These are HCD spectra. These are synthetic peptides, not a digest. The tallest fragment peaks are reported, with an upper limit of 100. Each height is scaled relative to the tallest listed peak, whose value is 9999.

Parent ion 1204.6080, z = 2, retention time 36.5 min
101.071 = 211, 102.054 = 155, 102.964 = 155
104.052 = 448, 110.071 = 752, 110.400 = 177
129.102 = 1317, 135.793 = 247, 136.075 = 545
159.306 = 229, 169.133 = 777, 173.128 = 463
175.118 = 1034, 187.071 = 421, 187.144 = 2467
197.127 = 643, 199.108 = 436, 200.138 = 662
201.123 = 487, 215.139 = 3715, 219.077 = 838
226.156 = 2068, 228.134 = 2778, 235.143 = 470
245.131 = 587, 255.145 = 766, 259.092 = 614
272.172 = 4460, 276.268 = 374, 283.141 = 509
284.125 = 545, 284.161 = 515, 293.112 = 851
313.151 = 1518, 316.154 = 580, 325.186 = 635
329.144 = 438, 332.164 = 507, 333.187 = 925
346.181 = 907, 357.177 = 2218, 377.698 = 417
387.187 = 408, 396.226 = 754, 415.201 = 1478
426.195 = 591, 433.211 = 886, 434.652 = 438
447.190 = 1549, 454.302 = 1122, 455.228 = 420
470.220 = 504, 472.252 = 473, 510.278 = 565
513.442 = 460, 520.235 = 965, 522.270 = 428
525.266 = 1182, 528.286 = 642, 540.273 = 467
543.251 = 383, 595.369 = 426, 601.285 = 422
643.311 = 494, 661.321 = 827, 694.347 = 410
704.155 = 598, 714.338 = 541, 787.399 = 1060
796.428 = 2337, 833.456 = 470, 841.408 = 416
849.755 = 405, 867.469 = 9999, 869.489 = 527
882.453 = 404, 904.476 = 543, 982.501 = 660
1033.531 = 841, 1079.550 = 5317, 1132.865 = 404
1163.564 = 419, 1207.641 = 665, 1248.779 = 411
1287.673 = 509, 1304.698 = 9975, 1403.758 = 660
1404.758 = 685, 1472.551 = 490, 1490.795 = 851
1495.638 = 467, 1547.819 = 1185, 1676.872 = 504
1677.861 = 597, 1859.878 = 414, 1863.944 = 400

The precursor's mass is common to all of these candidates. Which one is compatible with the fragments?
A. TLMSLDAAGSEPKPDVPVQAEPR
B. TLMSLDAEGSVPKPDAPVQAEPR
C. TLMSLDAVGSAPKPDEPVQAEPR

Answer: B, TLMSLDAEGSVPKPDAPVQAEPR. Matched b and y ion counts: 9 for A, 17 for B and 9 for C.

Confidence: secure, 99%
Peak identities: 101.071 is immonium Q, 102.054 is immonium E, 104.052 is immonium M, 173.128 is internal SL-CO, 175.118 is y1, 187.071 is internal DA, 187.144 is a2, 197.127 is b2-H2O, 200.138 is internal VQ-CO, 201.123 is internal SL, 215.139 is b2, 226.156 is internal PK, 228.134 is internal VQ, 245.131 is internal LM, 255.145 is y2-NH3, 272.172 is y2, 284.125 is internal PDA, 284.161 is internal SVP, 325.186 is internal PVQ, 329.144 is internal QAE, 332.164 is internal LMS, 346.181 is b3, 387.187 is internal SLDA, 396.226 is internal APVQ, 415.201 is b4-H2O, 426.195 is internal QAEP, 433.211 is b4, 447.190 is internal MSLD, 455.228 is y4-NH3, 472.252 is y4, 525.266 is internal PVQAE, 528.286 is b5-H2O, 643.311 is b6-H2O, 661.321 is b6, 796.428 is y7, 867.469 is y8, 982.501 is y9, 1079.550 is y10, 1207.641 is y11, 1287.673 is y12-NH3, 1304.698 is y12, 1403.758 is y13, 1404.758 is y13+i, 1490.795 is y14, 1547.819 is y15, 1676.872 is y16